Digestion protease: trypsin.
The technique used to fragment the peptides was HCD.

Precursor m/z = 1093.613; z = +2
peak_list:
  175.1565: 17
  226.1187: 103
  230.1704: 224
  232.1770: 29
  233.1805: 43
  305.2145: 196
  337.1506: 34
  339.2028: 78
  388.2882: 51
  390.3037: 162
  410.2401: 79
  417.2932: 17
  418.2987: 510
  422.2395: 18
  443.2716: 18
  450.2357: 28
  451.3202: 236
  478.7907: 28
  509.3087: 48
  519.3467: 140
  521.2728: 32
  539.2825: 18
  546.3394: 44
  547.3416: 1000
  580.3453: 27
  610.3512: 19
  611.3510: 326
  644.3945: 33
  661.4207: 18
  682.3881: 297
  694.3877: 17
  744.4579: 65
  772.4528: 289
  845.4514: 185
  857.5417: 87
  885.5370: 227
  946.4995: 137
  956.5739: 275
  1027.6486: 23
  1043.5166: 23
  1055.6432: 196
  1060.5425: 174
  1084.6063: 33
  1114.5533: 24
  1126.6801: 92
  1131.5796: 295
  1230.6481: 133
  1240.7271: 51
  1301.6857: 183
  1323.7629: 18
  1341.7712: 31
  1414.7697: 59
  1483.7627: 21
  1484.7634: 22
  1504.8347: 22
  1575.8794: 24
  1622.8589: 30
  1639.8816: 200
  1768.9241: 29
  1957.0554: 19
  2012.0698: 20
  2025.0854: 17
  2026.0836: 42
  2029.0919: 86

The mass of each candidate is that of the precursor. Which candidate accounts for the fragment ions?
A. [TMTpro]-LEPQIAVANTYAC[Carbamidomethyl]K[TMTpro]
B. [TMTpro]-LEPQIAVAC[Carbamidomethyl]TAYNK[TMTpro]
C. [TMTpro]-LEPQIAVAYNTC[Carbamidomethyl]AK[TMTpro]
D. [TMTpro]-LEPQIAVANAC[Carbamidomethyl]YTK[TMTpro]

Option: A; peptide: [TMTpro]-LEPQIAVANTYAC[Carbamidomethyl]K[TMTpro]. Ion matches (b and y): 24 for A, 16 for B, 18 for C and 18 for D.

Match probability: 99%
Ions assigned: 226.12 PQ internal, 305.21 intact tag, 339.20 PQI internal, 390.30 a1+, 410.24 PQIA internal, 418.30 b1+, 451.32 y1+, 509.31 PQIAV internal, 519.35 a2+, 547.34 b2+, 580.35 PQIAVA internal, 611.35 y2+, 644.39 b3+, 682.39 y3+, 744.46 a4+, 772.45 b4+, 845.45 y4+, 857.54 a5+, 885.54 b5+, 946.50 y5+, 956.57 b6+, 1027.65 a7+, 1043.52 y6-NH3+, 1055.64 b7+, 1060.54 y6+, 1084.61 prec-H2O++, 1114.55 y7-NH3+, 1126.68 b8+, 1131.58 y7+, 1230.65 y8+, 1240.73 b9+, 1301.69 y9+, 1323.76 b10-H2O+, 1341.77 b10+, 1414.77 y10+, 1504.83 b11+, 1575.88 b12+, 1622.86 y12-NH3+, 1639.88 y12+, 1768.92 y13+